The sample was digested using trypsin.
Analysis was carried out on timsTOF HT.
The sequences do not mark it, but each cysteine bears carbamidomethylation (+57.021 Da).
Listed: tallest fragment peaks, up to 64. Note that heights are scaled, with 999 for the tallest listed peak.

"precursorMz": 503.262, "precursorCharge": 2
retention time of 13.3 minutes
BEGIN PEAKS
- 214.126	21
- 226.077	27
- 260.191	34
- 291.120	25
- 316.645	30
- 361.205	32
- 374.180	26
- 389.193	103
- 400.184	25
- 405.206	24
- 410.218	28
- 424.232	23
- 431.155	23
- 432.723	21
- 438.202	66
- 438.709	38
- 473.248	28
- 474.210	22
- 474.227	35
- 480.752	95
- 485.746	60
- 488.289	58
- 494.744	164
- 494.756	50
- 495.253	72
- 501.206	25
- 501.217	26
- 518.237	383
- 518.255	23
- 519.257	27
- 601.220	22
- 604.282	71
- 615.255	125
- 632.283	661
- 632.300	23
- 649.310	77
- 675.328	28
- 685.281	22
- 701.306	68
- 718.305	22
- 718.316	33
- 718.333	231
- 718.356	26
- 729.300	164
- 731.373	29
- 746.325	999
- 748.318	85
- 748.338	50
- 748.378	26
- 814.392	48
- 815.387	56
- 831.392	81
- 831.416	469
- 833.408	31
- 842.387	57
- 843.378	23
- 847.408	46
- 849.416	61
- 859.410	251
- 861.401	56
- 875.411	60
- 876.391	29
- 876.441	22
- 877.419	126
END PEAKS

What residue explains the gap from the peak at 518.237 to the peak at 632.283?
The gap equals 114.046 and corresponds to asparagine (N), which has a residue mass of 114.043.

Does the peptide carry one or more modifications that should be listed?
No, nothing to report.

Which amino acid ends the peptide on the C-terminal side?
Lysine, K.

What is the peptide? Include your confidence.
RTMENNLK - near certain, 99%

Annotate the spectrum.
849.416 y7, 389.193 b3, 518.237 b4, 632.283 b5, 316.645 b5 2+, 746.325 b6, 859.410 b7, 501.217 b4-NH3, 615.255 b5-NH3, 729.300 b6-NH3, 842.387 b7-NH3, 361.205 a3, 718.333 a6, 831.416 a7, 494.744 p-NH3 2+

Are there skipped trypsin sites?
1 missed, following R1.

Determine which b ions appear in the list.
b3, b4, b5, b6 and b7.

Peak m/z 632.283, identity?
Assignment for m/z 632.283: b5, i.e. the first 5 residues (RTMEN), charge 1+.

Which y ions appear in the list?
y7.